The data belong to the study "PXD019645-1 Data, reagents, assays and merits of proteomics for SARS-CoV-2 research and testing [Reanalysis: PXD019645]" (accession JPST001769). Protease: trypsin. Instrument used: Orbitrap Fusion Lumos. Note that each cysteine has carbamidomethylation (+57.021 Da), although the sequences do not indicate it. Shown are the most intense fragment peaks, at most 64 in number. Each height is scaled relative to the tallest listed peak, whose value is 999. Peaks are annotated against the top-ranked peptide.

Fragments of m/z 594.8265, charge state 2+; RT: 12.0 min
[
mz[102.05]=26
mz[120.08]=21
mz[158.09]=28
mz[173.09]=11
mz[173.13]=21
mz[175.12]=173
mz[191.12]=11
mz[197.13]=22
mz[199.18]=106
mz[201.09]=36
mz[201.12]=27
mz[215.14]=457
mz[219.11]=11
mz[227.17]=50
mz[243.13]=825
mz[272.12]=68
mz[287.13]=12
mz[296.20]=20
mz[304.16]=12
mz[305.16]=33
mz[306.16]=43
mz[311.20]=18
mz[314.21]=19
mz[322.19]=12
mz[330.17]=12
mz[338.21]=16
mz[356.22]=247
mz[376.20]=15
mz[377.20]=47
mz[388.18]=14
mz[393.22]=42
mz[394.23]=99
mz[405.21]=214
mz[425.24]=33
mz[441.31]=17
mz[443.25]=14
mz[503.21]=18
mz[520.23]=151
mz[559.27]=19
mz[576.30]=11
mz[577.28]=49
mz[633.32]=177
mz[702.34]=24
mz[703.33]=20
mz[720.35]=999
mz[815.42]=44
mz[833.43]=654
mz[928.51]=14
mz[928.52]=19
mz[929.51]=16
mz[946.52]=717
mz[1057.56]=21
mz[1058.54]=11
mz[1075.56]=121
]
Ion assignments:
175.12 → y1 +R
304.16 → y2 +E
405.21 → y3 +T
520.23 → y4 +D
633.32 → y5 +I
720.35 → y6 +S
833.43 → y7 +L
946.52 → y8 +L
1075.56 → y9 +E
243.13 → b2 +LE
356.22 → b3 +L
158.09 → y1-NH3
287.13 → y2-NH3
388.18 → y3-NH3
503.21 → y4-NH3
702.34 → y6-H2O
703.33 → y6-NH3
815.42 → y7-H2O
928.51 → y8-H2O
1057.56 → y9-H2O
1058.54 → y9-NH3
338.21 → b3-H2O
215.14 → a2
173.13 → int. LS-CO
199.18 → int. LL-CO
201.12 → int. LS
227.17 → int. LL
296.20 → int. LLS-H2O
314.21 → int. LLS
330.17 → int. IDT
443.25 → int. ELLS
102.05 → immonium E
Candidate peptides:
1. LELLSIDTER, probability 99%
Share of listed intensity explained: 89%; Bond coverage: 9 of 9; Neutral mass: 1187.638 Da; Residues the ladder does not order: none